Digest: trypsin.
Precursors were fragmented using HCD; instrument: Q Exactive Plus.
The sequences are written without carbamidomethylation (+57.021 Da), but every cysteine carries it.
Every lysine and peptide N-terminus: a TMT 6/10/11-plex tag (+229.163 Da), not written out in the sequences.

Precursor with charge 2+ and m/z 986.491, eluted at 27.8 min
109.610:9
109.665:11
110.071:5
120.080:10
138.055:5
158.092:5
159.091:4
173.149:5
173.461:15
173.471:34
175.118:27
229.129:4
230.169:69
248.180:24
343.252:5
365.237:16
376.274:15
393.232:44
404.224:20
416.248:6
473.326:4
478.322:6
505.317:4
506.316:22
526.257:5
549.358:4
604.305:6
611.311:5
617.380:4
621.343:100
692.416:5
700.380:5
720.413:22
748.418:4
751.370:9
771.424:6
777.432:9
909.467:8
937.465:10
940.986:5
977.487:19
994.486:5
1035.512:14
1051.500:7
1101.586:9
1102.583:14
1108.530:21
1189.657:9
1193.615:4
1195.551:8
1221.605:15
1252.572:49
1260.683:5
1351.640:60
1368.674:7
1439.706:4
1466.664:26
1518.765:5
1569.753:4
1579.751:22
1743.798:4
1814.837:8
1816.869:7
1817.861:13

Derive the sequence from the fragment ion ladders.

With a charge of 2+, the precursor at m/z 986.491 amounts to 1970.967 Da as a neutral molecule.

y series, read from the C-terminus, beginning at water plus a proton (19.018):
y1 175.118: +156.100 = R
y 404.224: +229.106 = a mass that would fit Q + T
y 604.305: +200.081 = a mass that would fit A + E
y 751.370: +147.065 = F
y 1035.512: +284.142 = a mass that would fit F + H, or Q + R
y 1195.551: +160.039 = C(+57.02)
y 1252.572: +57.021 = G
y 1351.640: +99.068 = V
y 1466.664: +115.024 = D
y 1579.751: +113.087 = L/I
Whole peptide (MH+) minus the last y ion: 392.22 = Y with the terminal +229.16

b series, reading in from the N-terminus, initial value a proton (1.007):
b1 393.232: +392.225 = Y with the terminal +229.16
b2 506.316: +113.084 = L/I
b3 621.343: +115.027 = D
b4 720.413: +99.070 = V
b5 777.432: +57.019 = G
b6 937.465: +160.033 = C(+57.02)
b7 994.486: +57.021 = G
b8 1051.500: +57.014 = G
b9 1108.530: +57.030 = G
b10 1221.605: +113.075 = L/I
b11 1368.674: +147.069 = F
b12 1439.706: +71.032 = A

Joining the ladders at b 1439.706 and y 404.224: 129.05 = E

Sequence with mass gaps: YLDVGCGGGLFAE{229.106}R. Any L could be I.

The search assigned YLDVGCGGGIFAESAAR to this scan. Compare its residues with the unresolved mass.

SAA weighs 229.106, for the gap of 229.106.
The peptide's calculated mass is 1970.972 Da.

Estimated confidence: very high
Peaks accounted for:
y1 +R: 175.118
y4 +SAA: 404.224
y6 +AE: 604.305
y7 +F: 751.370
y11: 1035.512
y12 +C: 1195.551
y13 +G: 1252.572
y14 +V: 1351.640
y15 +D: 1466.664
y16 +L: 1579.751
b1 +Y: 393.232
b2 +L: 506.316
b3 +D: 621.343
b4 +V: 720.413
b5 +G: 777.432
b6 +C: 937.465
b7 +G: 994.486
b8 +G: 1051.500
b9 +G: 1108.530
b10 +I: 1221.605
b11 +F: 1368.674
b12 +A: 1439.706
y1-NH3: 158.092
y2-NH3: 229.129
a1: 365.237
a2: 478.322
a4: 692.416
a6: 909.467
a10: 1193.615
p-H2O²⁺: 977.487
imm. F: 120.080
tag ion: 230.169